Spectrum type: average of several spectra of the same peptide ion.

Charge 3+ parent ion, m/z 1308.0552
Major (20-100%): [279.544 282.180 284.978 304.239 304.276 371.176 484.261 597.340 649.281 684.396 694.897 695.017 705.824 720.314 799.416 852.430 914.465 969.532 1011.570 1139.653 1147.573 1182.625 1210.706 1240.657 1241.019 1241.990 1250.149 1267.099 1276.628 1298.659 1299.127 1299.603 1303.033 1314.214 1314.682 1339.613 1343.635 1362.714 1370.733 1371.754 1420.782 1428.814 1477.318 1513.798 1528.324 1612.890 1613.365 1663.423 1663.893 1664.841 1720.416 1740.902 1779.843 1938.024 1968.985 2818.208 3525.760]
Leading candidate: MAPALLTGNTIVIKPSEFTPNNAIAFAKIVDEIGLPR 0.90
Monoisotopic mass: 3921.1438 Da
Backbone bonds with an ion: 15 of 36
Protein match: Lactaldehyde dehydrogenase (aldA, P25553)
Position in protein: 163-199
Taxon: Escherichia coli
Residues the ladder does not order: M1-A4, T7-V12, P15-T19, P20-N22, A23-I24, A25-F26, I29-V30, E32-I33, G34-R37
Peaks accounted for: 684.396 -> y6+ | 799.416 -> y7+ | 1011.570 -> y9+ | 1139.653 -> y10+ | 1210.706 -> y11+ | 1428.814 -> y13+ | 1612.890 -> y15+ | 1938.024 -> y18+ | 969.532 -> y18++ | 1250.149 -> y23++ | 1314.214 -> y24++ | 1370.733 -> y25++ | 1663.423 -> y31++ | 371.176 -> b4+ | 484.261 -> b5+ | 597.340 -> b6+ | 1182.625 -> b12+ | 1740.902 -> b33++ | 852.430 -> b9-NH3+ | 282.180 -> int. PAL

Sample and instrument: The biological material was derived from Escherichia coli. The peptide ions were fragmented by HCD.